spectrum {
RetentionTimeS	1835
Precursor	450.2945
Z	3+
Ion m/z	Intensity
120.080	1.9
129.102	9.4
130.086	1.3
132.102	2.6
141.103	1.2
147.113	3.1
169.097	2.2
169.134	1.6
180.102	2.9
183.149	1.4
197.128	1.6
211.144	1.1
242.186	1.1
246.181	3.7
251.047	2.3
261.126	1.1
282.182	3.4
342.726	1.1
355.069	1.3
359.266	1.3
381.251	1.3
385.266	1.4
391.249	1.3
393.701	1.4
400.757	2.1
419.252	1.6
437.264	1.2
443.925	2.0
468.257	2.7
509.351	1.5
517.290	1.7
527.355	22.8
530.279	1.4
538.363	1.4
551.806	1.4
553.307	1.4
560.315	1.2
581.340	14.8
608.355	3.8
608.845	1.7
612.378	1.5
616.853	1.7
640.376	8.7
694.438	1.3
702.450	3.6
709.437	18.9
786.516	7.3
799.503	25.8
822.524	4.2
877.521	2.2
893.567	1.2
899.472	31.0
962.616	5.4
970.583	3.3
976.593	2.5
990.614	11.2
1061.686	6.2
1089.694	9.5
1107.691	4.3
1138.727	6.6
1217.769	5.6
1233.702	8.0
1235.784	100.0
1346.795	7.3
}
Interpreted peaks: y11 = 1235.784, y5 = 527.355, int PVRDLK = 709.437, b5 = 581.340, b9 = 990.614, y1-H2O = 129.102, y10 = 1138.727, y11-H2O = 1217.769, a9 = 962.616, b7 = 822.524, y2 = 246.181, int PAI = 282.182, y1 = 147.113, int PVRD = 468.257, int PA = 169.097, int PV = 197.128, int PV-CO = 169.134, a2 = 183.149, int PAIV = 381.251, y3 = 359.266, y1-NH3 = 130.086, int PA-CO = 141.103, int LK = 242.186, b2 = 211.144
Suggested sequence: IPVRDLKPAIVK (prob. 0.98)
Monoisotopic mass: 1347.8602 Da; Mass error: +1.1 ppm; Explained intensity: 58%; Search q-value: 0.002; Protein: Alpha-2-macroglobulin (A2M, Q7SIH1); Taxon: Bos taurus; Neutral mass: 1347.862 Da; Stretches of unproven order: V3-D5, L6-K7, P8-A9

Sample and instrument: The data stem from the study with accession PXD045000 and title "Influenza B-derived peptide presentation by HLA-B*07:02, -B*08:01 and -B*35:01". Taxon: Homo sapiens. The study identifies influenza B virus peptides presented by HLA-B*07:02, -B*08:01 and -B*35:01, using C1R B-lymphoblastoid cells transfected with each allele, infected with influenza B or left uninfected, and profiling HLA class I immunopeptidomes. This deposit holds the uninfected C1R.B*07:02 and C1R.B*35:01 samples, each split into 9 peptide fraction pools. Experimental condition: strain: C1R.B*07:02; material: B-lymphoblastoid cells; genotype: transfected with HLA-B*07:02; treatment: uninfected; extract: HLA class I peptides immunopurified with W6/32 antibody; fraction: pool 5. Undigested sample; no protease applied. MS used: Q Exactive.